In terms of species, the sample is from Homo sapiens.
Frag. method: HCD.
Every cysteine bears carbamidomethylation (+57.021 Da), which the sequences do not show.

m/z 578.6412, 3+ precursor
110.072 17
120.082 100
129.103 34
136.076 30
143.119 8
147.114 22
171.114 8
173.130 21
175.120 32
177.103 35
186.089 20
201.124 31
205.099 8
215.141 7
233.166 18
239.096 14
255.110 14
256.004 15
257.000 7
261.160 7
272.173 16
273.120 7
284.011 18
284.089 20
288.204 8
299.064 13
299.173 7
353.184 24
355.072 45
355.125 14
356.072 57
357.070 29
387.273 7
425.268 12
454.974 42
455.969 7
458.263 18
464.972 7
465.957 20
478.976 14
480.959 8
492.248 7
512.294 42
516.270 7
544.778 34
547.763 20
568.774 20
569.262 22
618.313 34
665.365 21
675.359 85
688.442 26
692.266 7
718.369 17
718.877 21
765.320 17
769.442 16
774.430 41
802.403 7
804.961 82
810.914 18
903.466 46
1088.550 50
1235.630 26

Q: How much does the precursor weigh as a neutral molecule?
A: Using (m/z − 1.00728) × 3, the mass is 1732.902 Da.

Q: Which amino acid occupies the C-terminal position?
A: R = arginine.

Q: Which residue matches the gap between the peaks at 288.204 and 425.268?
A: The step is 137.064; histidine (H) has residue mass 137.059 and matches it.

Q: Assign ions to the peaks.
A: y1 +R 175.120, y2 +L 288.204, y3 +H 425.268, y4 +S 512.294, y5 +Y 675.359, y6 +V 774.430, y7 +E 903.466, y8^2 +Q 516.270, y9 +G 1088.550, y9^2 544.778, y10 +F 1235.630, y10^2 618.313, y12^2 +SL 718.369, y14^2 +GQ 810.914, b2 +IG 171.114, b3 +Q 299.173, y14-NH3^2 802.403, a2 143.119, internal SL-CO 173.130, internal FG-CO 177.103, internal GQ 186.089, internal SL 201.124, internal FG 205.099, internal LF-CO 233.166, internal GQS-H2O 255.110, internal LF 261.160, internal GQS 273.120, imm. H 110.072, imm. F 120.082, imm. Y 136.076, y12^2 M+1 718.877

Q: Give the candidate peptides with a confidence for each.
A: IGQSLFGQEVYSHLR - high, 99%